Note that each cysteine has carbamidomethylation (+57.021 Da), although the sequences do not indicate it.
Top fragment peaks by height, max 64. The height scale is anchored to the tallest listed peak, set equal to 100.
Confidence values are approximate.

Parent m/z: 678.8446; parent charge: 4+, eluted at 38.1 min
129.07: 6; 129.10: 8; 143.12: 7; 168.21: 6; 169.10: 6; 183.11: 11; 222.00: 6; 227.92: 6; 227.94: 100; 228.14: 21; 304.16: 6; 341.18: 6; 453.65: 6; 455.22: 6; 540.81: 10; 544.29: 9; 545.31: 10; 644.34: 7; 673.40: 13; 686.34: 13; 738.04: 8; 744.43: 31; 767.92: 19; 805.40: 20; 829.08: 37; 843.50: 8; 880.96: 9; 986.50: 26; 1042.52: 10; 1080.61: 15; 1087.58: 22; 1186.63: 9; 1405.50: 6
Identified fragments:
- y2 +ER, 304.16
- y4 +QL, 545.31
- y5 +K, 673.40
- y6 +A, 744.43
- y7 +V, 843.50
- y9 +DE, 1087.58
- y9++, 544.29
- y10 +V, 1186.63
- y11++ +T, 644.34
- y18++, 986.50
- y22+++, 805.40
- y23+++ +A, 829.08
- b2 +GA, 129.07
- b3 +V, 228.14
- y19-NH3++, 1042.52
- int(PDK), 341.18
Potential peptides:
* GAVAGQQEPDKESGATVDEVAKQLER	0.90
Modifications: none; Theoretical neutral mass: 2711.3362 Da; Intensity explained: 50%; Cleavages seen: 12 of 25; Species: Heterocephalus glaber

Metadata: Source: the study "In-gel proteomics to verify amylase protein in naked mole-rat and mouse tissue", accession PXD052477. Organisms in this study: Mus musculus and Heterocephalus glaber. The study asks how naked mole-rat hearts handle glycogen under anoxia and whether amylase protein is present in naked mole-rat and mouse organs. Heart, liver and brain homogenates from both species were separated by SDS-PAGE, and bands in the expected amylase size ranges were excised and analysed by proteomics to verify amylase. Proteins were subjected to digestion with trypsin. The spectra come from Orbitrap Exploris 480, and fragmentation was by HCD.